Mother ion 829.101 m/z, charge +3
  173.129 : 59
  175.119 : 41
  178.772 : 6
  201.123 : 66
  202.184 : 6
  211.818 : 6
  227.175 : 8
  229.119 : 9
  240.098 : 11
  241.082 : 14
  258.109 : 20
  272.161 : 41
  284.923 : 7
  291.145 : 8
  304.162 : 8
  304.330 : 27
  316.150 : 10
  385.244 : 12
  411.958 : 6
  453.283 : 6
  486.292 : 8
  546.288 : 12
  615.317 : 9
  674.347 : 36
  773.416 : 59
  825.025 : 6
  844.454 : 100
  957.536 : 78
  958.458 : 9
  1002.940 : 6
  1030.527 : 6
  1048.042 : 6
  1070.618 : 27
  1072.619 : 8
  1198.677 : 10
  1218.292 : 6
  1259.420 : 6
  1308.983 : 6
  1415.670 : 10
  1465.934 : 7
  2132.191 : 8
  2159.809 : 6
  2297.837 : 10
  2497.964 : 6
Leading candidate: SIALTM[Oxidation]EGPLEEQLLAVQELER (99%)
Mods: oxidation on M6
Elemental formula: C107H181N27O38S
Monoisotopic mass: 2484.2782 Da
Intensity explained: 75%
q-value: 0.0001
Precursor neutral mass: 2484.281 Da
Peak labels: {"a2": 173.13, "y1": 175.12, "b2": 201.12, "int LL": 227.18, "int EQ-H2O": 240.10, "int EQ": 258.11, "b3": 272.16, "y2": 304.16, "b4": 385.24, "b5": 486.29, "y4": 546.29, "b6-H2O": 615.32, "y5": 674.35, "y6": 773.42, "y7": 844.45, "y8": 957.54, "y9": 1070.62, "y10": 1198.68, "b13": 1415.67}

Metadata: Protein cleavage by trypsin. The data come from Q Exactive.